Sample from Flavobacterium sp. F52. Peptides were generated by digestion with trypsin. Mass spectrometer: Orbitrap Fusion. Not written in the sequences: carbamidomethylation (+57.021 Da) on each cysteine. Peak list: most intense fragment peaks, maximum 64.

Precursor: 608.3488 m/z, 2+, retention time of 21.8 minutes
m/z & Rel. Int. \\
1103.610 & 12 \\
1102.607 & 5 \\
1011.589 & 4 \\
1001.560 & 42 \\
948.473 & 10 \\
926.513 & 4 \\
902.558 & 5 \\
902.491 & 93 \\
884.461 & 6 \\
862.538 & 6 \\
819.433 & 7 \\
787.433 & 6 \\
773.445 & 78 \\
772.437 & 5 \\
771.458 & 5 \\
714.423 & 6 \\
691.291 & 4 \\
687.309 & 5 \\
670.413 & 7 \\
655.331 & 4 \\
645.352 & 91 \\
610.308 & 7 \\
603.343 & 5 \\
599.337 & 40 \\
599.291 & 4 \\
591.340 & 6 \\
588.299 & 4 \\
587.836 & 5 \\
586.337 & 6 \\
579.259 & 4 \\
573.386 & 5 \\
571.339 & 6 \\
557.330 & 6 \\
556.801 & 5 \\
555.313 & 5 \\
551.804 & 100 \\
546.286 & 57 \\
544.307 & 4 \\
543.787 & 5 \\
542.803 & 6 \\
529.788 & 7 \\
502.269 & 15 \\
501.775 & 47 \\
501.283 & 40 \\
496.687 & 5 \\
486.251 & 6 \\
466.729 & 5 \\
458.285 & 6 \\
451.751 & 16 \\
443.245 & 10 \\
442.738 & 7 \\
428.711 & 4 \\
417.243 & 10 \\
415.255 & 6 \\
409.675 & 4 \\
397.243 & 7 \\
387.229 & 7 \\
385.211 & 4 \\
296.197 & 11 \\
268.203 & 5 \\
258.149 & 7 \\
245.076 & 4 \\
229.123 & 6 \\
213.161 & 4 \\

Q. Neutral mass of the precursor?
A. In daltons, 1214.683, from (m/z − 1.00728) × 2.

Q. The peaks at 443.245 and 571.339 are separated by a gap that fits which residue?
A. The gap comes to 128.094. The residue that fits is lysine (K), residue mass 128.095.

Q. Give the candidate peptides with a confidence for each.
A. ITDLKVDVNAK - 0.99

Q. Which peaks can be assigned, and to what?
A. 551.80: y10(2+) | 645.35: y6 | 773.45: y7 | 546.29: y5 | 1001.56: y9 | 501.28: y9(2+) | 599.34: prec-H2O(2+) | 443.25: b4 | 670.41: b6 | 387.23: y7(2+) | 415.26: a4 | 542.80: y10-H2O(2+) | 571.34: b5 | 1102.61: y10

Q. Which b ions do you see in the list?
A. b4, b5 and b6.

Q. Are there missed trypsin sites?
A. Yes, 1: after K5.

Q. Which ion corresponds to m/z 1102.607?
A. m/z 1102.607 is assigned as y10, that is, the last 10 residues (TDLKVDVNAK), charge 1+.

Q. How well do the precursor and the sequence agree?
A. Calculated m/z 608.3508 implies an error of -3.3 ppm.